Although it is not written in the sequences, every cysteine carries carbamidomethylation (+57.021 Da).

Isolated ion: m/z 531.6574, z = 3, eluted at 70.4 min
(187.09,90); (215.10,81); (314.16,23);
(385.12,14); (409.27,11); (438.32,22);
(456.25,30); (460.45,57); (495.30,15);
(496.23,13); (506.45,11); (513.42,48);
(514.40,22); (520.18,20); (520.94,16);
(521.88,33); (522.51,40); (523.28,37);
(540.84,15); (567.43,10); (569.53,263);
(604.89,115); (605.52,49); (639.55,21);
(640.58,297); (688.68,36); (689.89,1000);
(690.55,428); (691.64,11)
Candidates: {"TIVAAGPGSVLVIHPR(+6.02)": "probable"}
Theoretical neutral mass: 1591.9505 Da; Cleavages seen: 5 of 15; Protein match: Coatomer subunit alpha (COP1, P53622); Protein positions: 459-474
Assigned peaks: 689.89 = y14++ | 640.58 = y13++ | 569.53 = y11++ | 604.89 = y12++ | 187.09 = a2 | 215.10 = b2 | 513.42 = b6 | 456.25 = b5 | 314.16 = b3 | 514.40 = b6 isotope | 438.32 = b5-H2O

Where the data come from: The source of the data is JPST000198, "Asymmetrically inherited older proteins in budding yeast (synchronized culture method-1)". Organism: Saccharomyces cerevisiae. Sample conditions: material: mother cells; treatment: alpha-factor synchronization; time: one cell cycle after G1 release; fraction: fraction 22. Digest: trypsin. The instrument was LTQ Orbitrap. Fragment tolerance: 0.5 m/z.